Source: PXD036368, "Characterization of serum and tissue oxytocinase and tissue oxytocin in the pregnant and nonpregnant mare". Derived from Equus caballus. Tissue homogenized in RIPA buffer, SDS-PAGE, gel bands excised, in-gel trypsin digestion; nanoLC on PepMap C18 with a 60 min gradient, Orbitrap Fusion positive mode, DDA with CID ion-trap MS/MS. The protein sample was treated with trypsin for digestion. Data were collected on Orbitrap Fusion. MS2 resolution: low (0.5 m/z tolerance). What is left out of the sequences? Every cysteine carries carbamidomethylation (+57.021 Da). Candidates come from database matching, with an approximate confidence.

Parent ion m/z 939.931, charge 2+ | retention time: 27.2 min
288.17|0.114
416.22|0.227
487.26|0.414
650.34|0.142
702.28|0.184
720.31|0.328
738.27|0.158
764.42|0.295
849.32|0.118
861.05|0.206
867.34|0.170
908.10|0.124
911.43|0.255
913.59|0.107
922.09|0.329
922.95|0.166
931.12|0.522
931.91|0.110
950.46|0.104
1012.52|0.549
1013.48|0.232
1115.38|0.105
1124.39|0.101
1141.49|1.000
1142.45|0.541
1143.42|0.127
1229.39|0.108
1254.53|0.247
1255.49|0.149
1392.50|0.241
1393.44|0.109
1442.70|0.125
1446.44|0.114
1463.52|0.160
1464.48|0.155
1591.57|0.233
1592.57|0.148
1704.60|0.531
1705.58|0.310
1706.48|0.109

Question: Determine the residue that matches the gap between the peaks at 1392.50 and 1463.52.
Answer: Observed 71.02, residue mass 71.04, matched to alanine (A).

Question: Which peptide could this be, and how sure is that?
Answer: SAYDSTIETM[Oxidation]NYAQIR (0.99)

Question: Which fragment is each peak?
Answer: 288.17 (y2), 416.22 (y3), 487.26 (y4), 650.34 (y5), 720.31 (b7-H2O), 738.27 (b7), 764.42 (y6), 849.32 (b8-H2O), 861.05 (y14++), 867.34 (b8), 911.43 (y7), 931.12 (p-H2O++), 950.46 (b9-H2O), 1012.52 (y8), 1013.48 (y8 M+1), 1115.38 (b10), 1124.39 (y9-NH3), 1141.49 (y9), 1142.45 (y9 M+1), 1229.39 (b11), 1254.53 (y10), 1255.49 (y10 M+1), 1392.50 (b12), 1393.44 (b12 M+1), 1442.70 (y12), 1446.44 (b13-NH3), 1463.52 (b13), 1464.48 (b13 M+1), 1591.57 (b14), 1592.57 (b14 M+1), 1704.60 (b15), 1705.58 (b15 M+1)

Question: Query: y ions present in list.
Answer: y2, y3, y4, y5, y6, y7, y8, y9, y10, y12 and y14.

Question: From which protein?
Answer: ATP-citrate synthase (ACLY, A0A3Q2KUC2), residues 574 to 589.

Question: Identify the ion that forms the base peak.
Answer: m/z 1141.49: y9, the last 9 residues (ETMNYAQIR), charge 1+.